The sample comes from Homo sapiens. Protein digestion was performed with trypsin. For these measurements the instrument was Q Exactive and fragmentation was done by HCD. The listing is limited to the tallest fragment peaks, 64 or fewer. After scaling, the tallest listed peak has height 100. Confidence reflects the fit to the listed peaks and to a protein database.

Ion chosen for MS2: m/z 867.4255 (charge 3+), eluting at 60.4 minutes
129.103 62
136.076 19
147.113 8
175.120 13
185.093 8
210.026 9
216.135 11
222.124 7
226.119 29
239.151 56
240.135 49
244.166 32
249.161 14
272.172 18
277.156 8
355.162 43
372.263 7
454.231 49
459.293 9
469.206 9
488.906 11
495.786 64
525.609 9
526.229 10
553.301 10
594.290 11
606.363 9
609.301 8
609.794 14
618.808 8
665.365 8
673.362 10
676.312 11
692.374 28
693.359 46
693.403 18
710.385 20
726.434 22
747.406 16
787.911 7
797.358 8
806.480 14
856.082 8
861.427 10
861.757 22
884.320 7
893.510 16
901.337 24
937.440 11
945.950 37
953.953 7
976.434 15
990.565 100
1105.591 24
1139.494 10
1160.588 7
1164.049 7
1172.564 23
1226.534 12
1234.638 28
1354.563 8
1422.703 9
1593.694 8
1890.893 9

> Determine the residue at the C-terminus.
Lysine (K)

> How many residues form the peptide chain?
Number of residues: 23.

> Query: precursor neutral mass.
2599.255 Da, calculated as (m/z − 1.00728) × 3.

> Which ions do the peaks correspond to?
147.113 -> y(1), 244.166 -> y(2), 372.263 -> y(3), 459.293 -> y(4), 606.363 -> y(5), 806.480 -> y(7), 893.510 -> y(8), 990.565 -> y(9), 495.786 -> y(9)++, 1105.591 -> y(10), 553.301 -> y(10)++, 1234.638 -> y(11), 1422.703 -> y(13), 1890.893 -> y(17), 945.950 -> y(17)++, 1172.564 -> y(21)++, 710.385 -> b(6), 129.103 -> y(1)-H2O, 937.440 -> y(17)-NH3++, 1164.049 -> y(21)-NH3++, 239.151 -> b(2)-H2O, 240.135 -> b(2)-NH3, 594.290 -> b(5)-NH3, 692.374 -> b(6)-H2O, 693.359 -> b(6)-NH3, 609.301 -> b(11)-H2O++, 609.794 -> b(11)-NH3++, 1593.694 -> b(14)-NH3, 861.427 -> precursor-H2O+++, 861.757 -> precursor-NH3+++, 185.093 -> PS internal, 216.135 -> SK internal, 226.119 -> PQ internal, 355.162 -> PQE internal, 454.231 -> PQEV internal, 469.206 -> PQEN internal, 526.229 -> PQENG internal

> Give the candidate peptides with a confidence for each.
#1 QKPQEVPQENGMEDPSISFSKPK - near certain

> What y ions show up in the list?
y1, y2, y3, y4, y5, y7, y8, y9, y10, y11, y13, y17 and y21.

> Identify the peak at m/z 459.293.
Ion y(4) is the peak at m/z 459.293: the last 4 residues (SKPK), charge 1+.